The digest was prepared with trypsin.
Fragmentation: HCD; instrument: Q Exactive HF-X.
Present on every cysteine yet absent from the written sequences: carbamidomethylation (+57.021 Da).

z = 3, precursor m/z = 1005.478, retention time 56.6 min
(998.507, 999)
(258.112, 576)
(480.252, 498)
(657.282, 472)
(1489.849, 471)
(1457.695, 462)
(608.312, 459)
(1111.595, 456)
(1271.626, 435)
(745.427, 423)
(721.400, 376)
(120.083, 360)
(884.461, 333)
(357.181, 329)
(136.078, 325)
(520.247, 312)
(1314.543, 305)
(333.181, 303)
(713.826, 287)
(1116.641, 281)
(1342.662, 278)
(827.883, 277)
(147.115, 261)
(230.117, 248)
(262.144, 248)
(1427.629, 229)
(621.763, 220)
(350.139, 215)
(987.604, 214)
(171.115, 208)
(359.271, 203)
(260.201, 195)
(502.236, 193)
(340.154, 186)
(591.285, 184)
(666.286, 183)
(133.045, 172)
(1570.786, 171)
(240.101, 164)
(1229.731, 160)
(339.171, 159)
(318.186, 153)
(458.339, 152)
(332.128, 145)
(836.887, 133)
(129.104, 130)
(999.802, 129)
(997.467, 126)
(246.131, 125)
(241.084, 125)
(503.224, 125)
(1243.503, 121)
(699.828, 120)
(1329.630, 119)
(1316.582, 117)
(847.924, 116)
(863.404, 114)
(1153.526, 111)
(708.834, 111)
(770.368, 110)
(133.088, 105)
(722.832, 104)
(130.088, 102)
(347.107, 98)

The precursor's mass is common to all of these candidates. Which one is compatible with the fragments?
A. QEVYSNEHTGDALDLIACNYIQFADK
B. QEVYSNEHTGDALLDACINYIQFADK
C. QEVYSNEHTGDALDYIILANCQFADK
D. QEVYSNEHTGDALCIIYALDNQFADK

Chosen: B (QEVYSNEHTGDALLDACINYIQFADK). b and y ions that find a matching peak: 17 for A, 20 for B, 12 for C and 13 for D.

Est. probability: 99%
Fragment annotation: imm F at 120.083, y1-18 at 129.104, y1-17 at 130.088, imm C(cam) at 133.045, imm Y at 136.078, y1 at 147.115, a2 at 230.117, b2-18 at 240.101, b2-17 at 241.084, b2 at 258.112, y2 at 262.144, y3 at 333.181, b3-18 at 339.171, b3-17 at 340.154, int(DAC) at 347.107, b3 at 357.181, y4 at 480.252, b4-18 at 502.236, b4-17 at 503.224, b4 at 520.247, y5-17 at 591.285, y5 at 608.312, b11-18(2+) at 621.763, b12-18(2+) at 657.282, b12(2+) at 666.286, b13-18(2+) at 713.826, y6 at 721.400, b13(2+) at 722.832, b14-18(2+) at 770.368, b15-18(2+) at 827.883, b15(2+) at 836.887, b16-18(2+) at 863.404, y7 at 884.461, y8 at 998.507, precursor-17(3+) at 999.802, y9 at 1111.595, b11-17 at 1243.503, y10 at 1271.626, b12-17 at 1314.543, y23(2+) at 1329.630, y11 at 1342.662, b13-17 at 1427.629, y12 at 1457.695, y13 at 1570.786
Probable co-eluting peptide: VAFSDPYLENSQSIVVLK, charge 2, m/z 1005.05; its peaks: b2 at 171.115, y2 at 260.201, b3 at 318.186, y3 at 359.271, y4 at 458.339, y10 at 1116.641, y11 at 1229.731, y13 at 1489.849